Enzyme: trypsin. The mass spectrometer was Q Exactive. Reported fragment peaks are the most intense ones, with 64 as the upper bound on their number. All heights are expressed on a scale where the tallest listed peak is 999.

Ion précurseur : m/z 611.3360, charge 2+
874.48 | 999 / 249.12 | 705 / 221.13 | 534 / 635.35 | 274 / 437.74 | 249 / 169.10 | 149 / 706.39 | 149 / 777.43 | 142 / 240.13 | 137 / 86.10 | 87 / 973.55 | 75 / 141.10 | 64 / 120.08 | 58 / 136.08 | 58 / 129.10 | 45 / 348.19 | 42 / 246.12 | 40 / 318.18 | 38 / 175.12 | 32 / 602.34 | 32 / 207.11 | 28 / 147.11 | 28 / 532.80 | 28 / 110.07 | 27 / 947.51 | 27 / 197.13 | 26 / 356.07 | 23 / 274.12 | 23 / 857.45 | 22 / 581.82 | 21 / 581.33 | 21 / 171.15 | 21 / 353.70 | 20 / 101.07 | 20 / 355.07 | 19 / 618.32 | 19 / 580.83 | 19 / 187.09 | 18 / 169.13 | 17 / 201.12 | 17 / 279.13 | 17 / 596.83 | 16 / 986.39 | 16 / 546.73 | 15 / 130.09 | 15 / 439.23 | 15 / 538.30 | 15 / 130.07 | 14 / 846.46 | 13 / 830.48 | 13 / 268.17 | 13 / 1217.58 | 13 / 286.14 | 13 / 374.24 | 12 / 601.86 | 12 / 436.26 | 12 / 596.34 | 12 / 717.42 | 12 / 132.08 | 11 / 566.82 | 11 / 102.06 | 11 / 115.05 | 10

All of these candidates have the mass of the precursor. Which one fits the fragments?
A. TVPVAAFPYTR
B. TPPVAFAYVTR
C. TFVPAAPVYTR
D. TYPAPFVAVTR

Candidate C: TFVPAAPVYTR. Matched b and y ions stand at 3 for A, 2 for B, 13 for C and 1 for D.

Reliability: near certain, 99%
Marked peaks: [(120.08, "imm. F"), (136.08, "imm. Y"), (141.10, "PA-CO internal"), (169.10, "PA internal"), (169.13, "VP-CO internal"), (175.12, "y1"), (197.13, "VP internal"), (221.13, "a2"), (240.13, "PAA internal"), (249.12, "b2"), (268.17, "VPA internal"), (318.18, "y5^2"), (348.19, "b3"), (353.70, "y6^2"), (436.26, "PAAPV internal"), (437.74, "y8^2"), (439.23, "y3"), (538.30, "y4"), (618.32, "y5-NH3"), (635.35, "y5"), (706.39, "y6"), (777.43, "y7"), (857.45, "y8-NH3"), (874.48, "y8"), (973.55, "y9")]